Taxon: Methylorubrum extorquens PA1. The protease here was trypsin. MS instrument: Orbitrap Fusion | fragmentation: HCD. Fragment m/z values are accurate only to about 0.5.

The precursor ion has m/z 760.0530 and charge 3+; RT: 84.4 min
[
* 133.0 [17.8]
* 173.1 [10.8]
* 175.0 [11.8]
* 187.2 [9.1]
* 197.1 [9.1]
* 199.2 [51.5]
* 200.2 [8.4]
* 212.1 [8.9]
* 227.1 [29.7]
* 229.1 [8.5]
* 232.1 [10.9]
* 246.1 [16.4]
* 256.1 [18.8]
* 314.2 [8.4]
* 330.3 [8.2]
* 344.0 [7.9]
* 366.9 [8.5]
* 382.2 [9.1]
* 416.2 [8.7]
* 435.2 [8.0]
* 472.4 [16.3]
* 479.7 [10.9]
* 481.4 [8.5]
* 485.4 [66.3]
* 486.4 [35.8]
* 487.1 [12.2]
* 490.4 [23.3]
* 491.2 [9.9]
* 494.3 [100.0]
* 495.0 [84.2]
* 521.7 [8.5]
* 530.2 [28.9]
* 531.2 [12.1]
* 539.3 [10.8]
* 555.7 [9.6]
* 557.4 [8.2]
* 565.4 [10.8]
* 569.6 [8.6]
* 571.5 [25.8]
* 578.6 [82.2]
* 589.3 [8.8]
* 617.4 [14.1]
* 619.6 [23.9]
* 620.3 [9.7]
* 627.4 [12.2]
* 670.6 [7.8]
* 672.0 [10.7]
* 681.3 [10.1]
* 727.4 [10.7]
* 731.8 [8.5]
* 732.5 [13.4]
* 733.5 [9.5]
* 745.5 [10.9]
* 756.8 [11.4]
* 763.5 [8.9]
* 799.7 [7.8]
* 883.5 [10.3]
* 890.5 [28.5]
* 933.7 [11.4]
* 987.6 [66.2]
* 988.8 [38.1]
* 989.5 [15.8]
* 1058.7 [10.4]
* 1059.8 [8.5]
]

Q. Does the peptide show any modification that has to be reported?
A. Yes, report carbamidomethylation on C12.

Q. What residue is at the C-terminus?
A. Arginine, i.e. R.

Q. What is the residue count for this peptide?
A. 22 residues long.

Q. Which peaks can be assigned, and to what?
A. y1 175.0, y2 246.1, y4 490.4, y6 732.5, y6++ 366.9, y8 890.5, y9 987.6, y9++ 494.3, y10 1058.7, y14++ 731.8, b2 227.1, b3 314.2, b6 617.4, b10 989.5, b8-H2O 799.7, a2 199.2, y4 isotope 491.2, y9 isotope 988.8, y10 isotope 1059.8

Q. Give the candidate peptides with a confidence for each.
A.
1) LISSSELSTAAC[Carbamidomethyl]APGTLEMLAR, near certain, 99%

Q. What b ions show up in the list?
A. b2, b3, b6 and b10.